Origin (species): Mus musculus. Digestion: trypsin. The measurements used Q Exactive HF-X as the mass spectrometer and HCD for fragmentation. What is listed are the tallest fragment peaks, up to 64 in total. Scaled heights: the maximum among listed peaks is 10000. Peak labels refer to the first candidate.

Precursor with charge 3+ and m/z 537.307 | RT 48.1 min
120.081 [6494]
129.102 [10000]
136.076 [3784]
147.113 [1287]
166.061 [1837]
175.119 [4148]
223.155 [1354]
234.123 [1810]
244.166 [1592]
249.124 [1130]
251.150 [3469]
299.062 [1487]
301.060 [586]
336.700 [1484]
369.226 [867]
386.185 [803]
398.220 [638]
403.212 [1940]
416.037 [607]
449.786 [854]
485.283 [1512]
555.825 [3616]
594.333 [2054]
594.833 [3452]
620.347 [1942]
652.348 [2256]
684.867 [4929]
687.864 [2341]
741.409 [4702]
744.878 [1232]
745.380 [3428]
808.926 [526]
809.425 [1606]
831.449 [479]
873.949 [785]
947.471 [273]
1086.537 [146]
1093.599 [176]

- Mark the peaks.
  y1 +R = 175.119, y3 +PP = 369.226, y5(2+) +FR = 336.700, y9(2+) = 555.825, y10(2+) +E = 620.347, y11(2+) +E = 684.867, y12(2+) +L = 741.409, imm F = 120.081

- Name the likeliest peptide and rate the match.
  KLEEPVLEFRPPR
Certainty: 0.99

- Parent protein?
  Zinc finger protein 532 (Znf532, Q6NXK2), residues 879 to 891; the same sequence is also encoded elsewhere (other genes: 1).

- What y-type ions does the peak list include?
  y1, y3, y5, y9, y10, y11 and y12.

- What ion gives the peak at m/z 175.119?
  The m/z 175.119 peak is y1, meaning the last residue (R), charge 1+.

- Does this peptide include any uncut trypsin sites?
  Missed cleavages: 1; C-terminal to K1.